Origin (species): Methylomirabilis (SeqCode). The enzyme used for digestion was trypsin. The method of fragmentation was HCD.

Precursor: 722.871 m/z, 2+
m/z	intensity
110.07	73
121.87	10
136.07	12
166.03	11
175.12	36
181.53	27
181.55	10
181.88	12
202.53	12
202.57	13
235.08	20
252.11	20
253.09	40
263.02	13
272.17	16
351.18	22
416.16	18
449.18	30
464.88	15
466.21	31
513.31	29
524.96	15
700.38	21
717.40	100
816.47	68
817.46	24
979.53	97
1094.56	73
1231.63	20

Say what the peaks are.
y1 +R 175.12
y5 513.31
y7 +GF 717.40
y8 +V 816.47
y9 +Y 979.53
y10 +D 1094.56
y11 +H 1231.63
b3 +VNH 351.18
b4 +D 466.21
y7-NH3 700.38
b4-NH3 449.18
internal-NH 252.11
internal-HD 253.09
internal-HDY 416.16
immonium H 110.07
immonium Y 136.07

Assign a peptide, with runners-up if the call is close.
VNHDYVGFGPLAR
Confidence: firm

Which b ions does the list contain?
b3 and b4.

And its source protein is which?
Protease 1 (P15636, Achromobacter lyticus), residues 184 to 196.

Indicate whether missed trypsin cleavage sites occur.
It has none.